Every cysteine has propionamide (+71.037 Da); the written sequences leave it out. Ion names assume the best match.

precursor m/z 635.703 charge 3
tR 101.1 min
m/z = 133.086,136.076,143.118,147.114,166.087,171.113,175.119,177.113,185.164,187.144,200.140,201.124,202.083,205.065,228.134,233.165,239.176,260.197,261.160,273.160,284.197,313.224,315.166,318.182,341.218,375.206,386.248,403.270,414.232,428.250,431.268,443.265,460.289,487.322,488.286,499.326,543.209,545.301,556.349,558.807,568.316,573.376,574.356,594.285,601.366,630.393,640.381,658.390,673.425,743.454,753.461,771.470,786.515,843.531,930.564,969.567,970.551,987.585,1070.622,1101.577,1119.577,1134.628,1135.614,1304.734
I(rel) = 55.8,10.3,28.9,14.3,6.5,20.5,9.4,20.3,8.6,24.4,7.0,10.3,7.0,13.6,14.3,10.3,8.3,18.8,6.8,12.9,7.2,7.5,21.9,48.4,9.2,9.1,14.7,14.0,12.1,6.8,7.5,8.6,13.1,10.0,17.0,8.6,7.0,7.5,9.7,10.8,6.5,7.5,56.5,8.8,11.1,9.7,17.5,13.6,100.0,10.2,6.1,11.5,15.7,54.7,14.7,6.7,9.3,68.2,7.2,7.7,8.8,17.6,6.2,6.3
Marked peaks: 147.114 y1 +K, 260.197 y2 +L, 187.144 y3++ +L, 487.322 y4 +N, 574.356 y5 +S, 673.425 y6 +V, 786.515 y7 +I, 843.531 y8 +G, 930.564 y9 +S, 987.585 y10 +G, 1134.628 y11 +M[+15.9949], 1304.734 y13 +GL, 171.113 b2 +IG, 318.182 b3 +F, 431.268 b4 +L, 488.286 b5 +G, 601.366 b6 +L, 658.390 b7 +G, 771.470 b8 +L, 1119.577 b12, 556.349 y5-H2O, 969.567 y10-H2O, 970.551 y10-NH3, 1070.622 y11-CH4SO, 558.807 y11-H2O++, 640.381 b7-H2O, 753.461 b8-H2O, 1101.577 b12-H2O, 143.118 a2, 403.270 a4, 460.289 a5, 573.376 a6, 200.140 internal NL-CO, 202.083 internal SN, 205.065 internal M[+15.9949]G, 228.134 internal NL, 233.165 internal FL-CO, 261.160 internal FL, 284.197 internal LGL, 315.166 internal SNL, 341.218 internal NLL, 414.232 internal IVSN, 428.250 internal SNLL
Sequences that fit:
1. IGFLGLGLM[+15.9949]GSGIVSNLLK [near certain, 99%]
PTMs: oxidation on M9
Elemental formula: C87H149N21O24S
Calculated mass: 1904.0805 Da
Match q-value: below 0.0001
From protein: Cytokine-like nuclear factor N-PAC (GLYR1, Q49A26)
Protein's organism: Homo sapiens
Precursor neutral mass: 1904.087 Da
Order not shown by the fragments: I1-G2

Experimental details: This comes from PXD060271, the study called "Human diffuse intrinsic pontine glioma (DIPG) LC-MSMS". Origin (species): Homo sapiens. Cleavage enzyme: trypsin. Acquired on Q Exactive HF with HCD.